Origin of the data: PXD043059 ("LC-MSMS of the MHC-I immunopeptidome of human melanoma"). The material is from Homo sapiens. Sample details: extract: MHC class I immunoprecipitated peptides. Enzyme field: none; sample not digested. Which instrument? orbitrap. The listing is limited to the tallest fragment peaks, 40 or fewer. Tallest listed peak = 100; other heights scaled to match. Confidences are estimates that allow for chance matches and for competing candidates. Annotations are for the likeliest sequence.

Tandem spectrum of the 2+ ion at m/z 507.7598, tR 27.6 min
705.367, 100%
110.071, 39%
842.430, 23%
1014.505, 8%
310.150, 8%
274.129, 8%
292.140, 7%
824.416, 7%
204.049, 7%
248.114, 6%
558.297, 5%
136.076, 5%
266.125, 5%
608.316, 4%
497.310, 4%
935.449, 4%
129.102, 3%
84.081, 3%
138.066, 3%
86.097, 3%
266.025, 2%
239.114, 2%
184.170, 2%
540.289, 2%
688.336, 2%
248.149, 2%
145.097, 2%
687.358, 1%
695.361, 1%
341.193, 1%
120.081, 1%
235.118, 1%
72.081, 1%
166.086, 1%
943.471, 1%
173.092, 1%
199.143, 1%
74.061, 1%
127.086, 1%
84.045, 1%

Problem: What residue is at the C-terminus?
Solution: F, phenylalanine.

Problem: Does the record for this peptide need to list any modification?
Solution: No, there is none to report.

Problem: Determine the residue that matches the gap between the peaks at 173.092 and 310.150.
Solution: The residue matching the gap of 137.058 is histidine (H), residue mass 137.059.

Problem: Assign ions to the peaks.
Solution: y1+ (166.086); y5+ (608.316); y6+ (705.367); y7+ (842.430); y8+ (943.471); b2+ (173.092); b3+ (310.150); y6-H2O+ (687.358); y6-NH3+ (688.336); y7-H2O+ (824.416); b3-H2O+ (292.140); a2+ (145.097); p+ (1014.505); internal HP (235.118); internal TH (239.114); internal PSR (341.193); internal PSRAQ (540.289); Imm-T (74.061); Imm-Q-NH3 (84.045); Imm-H (110.071); Imm-F (120.081)

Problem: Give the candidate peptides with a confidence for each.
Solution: ATHPSRAQF - secure, 99%

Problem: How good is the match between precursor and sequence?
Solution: The computed m/z is 507.7594; the error is therefore +0.8 ppm.

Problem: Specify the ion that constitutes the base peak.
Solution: The peak at m/z 705.367 is assigned to y6+, which represents the last 6 residues (PSRAQF), charge 1+.

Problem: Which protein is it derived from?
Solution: Echinoderm microtubule-associated protein-like 2 (EML2, O95834), residues 384 to 392.

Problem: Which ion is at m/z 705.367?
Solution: The ion y6+ accounts for m/z 705.367: the last 6 residues (PSRAQF), charge 1+.